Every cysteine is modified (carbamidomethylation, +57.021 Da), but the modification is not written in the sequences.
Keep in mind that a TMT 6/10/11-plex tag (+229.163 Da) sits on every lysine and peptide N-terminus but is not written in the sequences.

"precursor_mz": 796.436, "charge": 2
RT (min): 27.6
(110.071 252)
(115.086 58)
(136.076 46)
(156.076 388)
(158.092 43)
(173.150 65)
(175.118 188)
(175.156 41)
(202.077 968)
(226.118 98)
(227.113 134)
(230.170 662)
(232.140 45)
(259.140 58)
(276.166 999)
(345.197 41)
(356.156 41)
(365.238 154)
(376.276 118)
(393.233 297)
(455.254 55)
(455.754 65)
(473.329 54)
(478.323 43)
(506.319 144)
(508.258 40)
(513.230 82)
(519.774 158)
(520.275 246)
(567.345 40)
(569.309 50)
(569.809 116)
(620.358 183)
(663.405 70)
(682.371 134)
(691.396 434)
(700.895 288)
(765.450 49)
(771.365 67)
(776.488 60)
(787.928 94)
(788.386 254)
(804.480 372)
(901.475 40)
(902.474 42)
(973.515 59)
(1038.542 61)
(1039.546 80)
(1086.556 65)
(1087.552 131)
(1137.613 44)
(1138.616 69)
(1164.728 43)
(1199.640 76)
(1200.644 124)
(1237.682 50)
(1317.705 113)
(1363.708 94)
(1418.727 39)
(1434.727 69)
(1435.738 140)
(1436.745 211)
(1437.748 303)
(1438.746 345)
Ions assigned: {"175.118": "y1", "276.166": "y2", "788.386": "y7", "901.475": "y8", "1086.556": "y10", "1199.640": "y11", "393.233": "b1", "506.319": "b2", "620.358": "b3", "691.396": "b4", "804.480": "b5", "158.092": "y1-NH3", "259.140": "y2-NH3", "771.365": "y7-NH3", "365.238": "a1", "478.323": "a2", "663.405": "a4", "776.488": "a5", "787.928": "precursor-NH3(2+)", "513.230": "internal PQTAD", "136.076": "immonium Y", "230.170": "tag ion", "902.474": "y8 13C"}
Candidates, best first: {"YINAIPQTADTR": 0.99}
Modified residues: only the fixed ones
Molecular formula: C67[13C]4H115N18[15N]O22
Calculated mass: 1590.8569 Da
Bonds covered: 7 of 11
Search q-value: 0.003
Neutral mass: 1590.857 Da
Peptide ends: one end was not made by the enzyme
Order taken from the database: P6-D10

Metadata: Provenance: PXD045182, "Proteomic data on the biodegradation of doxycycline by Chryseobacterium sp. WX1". In terms of species, the sample is from Chryseobacterium sp. P567. The peptides come from proteins digested with trypsin. Acquired on Orbitrap Exploris 480 with HCD.